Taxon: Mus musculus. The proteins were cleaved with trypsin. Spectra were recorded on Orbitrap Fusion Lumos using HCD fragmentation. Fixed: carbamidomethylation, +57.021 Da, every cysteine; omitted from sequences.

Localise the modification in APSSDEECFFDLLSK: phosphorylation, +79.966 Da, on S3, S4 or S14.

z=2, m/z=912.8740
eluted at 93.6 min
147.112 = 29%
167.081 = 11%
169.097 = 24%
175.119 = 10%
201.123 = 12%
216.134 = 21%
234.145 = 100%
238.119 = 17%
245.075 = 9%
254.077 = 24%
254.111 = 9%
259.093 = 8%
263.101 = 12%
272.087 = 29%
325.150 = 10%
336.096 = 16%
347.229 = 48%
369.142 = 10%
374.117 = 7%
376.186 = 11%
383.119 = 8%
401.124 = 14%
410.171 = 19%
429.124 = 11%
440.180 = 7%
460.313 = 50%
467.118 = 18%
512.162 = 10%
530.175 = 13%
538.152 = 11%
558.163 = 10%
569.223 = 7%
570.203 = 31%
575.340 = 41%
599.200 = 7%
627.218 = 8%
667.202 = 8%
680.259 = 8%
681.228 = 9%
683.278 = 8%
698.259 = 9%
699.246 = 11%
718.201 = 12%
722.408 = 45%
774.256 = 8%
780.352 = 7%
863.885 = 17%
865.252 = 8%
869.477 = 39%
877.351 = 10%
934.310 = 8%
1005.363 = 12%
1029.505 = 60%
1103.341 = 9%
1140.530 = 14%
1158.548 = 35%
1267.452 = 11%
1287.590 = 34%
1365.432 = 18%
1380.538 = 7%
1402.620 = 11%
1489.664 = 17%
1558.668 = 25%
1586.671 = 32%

For b3 at 336.096 and y12 at 1489.664, S3 gives a match and placement on S4 gives none. Fits S3, not S14: y2 at 234.145, y4 at 460.313 and y8 at 1029.505. Site assignment: S3 (APS[Phospho]SDEECFFDLLSK).

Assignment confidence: firm
Peak identities:
234.145	y2
1029.505	y8
460.313	y4
347.229	y3
722.408	y6
575.340	y5
869.477	y7
1158.548	y9
1287.590	y10
570.203	int. CFFD
147.112	y1
1558.668	y13-H3PO4
169.097	b2
216.134	y2-H2O
410.171	int. FFD
467.118	int. PS[Phospho]SD
1365.432	b11
238.119	b3-H3PO4
1489.664	y12
863.885	p-H3PO4^2
336.096	b3
1140.530	y9-H2O
263.101	int. FD
201.123	int. LS
1005.363	b9-H3PO4
538.152	b5
1402.620	y11
1267.452	b11-H3PO4
376.186	int. FDL
877.351	y14^2
325.150	b4-H3PO4
245.075	int. DE
698.259	b7-H3PO4
1103.341	b9
667.202	b6
259.093	int. EE
374.117	int. DEE
1380.538	b12-H3PO4
440.180	b5-H3PO4
569.223	b6-H3PO4